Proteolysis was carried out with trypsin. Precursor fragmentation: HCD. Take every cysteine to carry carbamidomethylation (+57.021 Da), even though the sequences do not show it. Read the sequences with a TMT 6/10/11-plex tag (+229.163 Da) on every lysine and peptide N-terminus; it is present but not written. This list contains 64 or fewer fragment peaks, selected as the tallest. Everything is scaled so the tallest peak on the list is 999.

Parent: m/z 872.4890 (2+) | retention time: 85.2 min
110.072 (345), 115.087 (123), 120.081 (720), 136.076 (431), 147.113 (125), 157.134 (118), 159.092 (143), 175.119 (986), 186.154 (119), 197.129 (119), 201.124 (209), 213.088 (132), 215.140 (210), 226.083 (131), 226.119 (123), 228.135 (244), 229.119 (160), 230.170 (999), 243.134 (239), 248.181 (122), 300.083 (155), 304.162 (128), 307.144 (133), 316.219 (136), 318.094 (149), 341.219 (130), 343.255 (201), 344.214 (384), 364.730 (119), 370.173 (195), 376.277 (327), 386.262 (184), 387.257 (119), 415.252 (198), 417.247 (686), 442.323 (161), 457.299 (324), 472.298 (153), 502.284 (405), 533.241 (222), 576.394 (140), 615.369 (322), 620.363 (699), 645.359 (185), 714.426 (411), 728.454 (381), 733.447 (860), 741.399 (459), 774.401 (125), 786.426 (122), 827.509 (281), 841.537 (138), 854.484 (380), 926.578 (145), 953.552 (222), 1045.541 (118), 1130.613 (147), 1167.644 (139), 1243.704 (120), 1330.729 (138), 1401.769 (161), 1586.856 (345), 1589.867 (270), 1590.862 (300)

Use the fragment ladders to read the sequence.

The precursor at m/z 872.4890, charge 2+, has a neutral mass of 1742.963 Da.

y series read C-terminus first; origin at water plus a proton (19.018):
y1 175.119: +156.101 = R
y2 304.162: +129.043 = E
y3 417.247: +113.085 = L/I
y5 645.359: +228.112 = perhaps D + L/I, or E + V, or M + P (order unknown)
y6 774.401: +129.042 = E
Gap from the last y ion to MH+: 969.57 = a stretch of undetermined residues

b ladder (N-terminus first), start = proton (1.007):
b1 344.214: +343.207 = N with the terminal +229.16
b2 415.252: +71.038 = A
b3 502.284: +87.032 = S
b4 615.369: +113.085 = L/I
b5 728.454: +113.085 = L/I
b6 841.537: +113.083 = L/I

From b 841.537, y 774.401 and the neutral mass: 129.04 = E

So far the sequence reads NASLLLEE<gap 228.112>LER, with masses in place of the unread parts. I and L are not distinguished.

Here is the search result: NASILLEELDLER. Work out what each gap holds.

The gap of 228.112 is LD, calculated 228.111.
The peptide's calculated mass is 1742.962 Da.

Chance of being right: 0.99
Ion assignments: [(175.12, "y(1)"), (230.17, "cleaved tag"), (304.16, "y(2)"), (316.22, "a(1)"), (344.21, "b(1)"), (387.26, "a(2)"), (415.25, "b(2)"), (417.25, "y(3)"), (502.28, "b(3)"), (615.37, "b(4)"), (645.36, "y(5)"), (728.45, "b(5)"), (774.40, "y(6)"), (841.54, "b(6)"), (953.55, "b(7)-NH3")]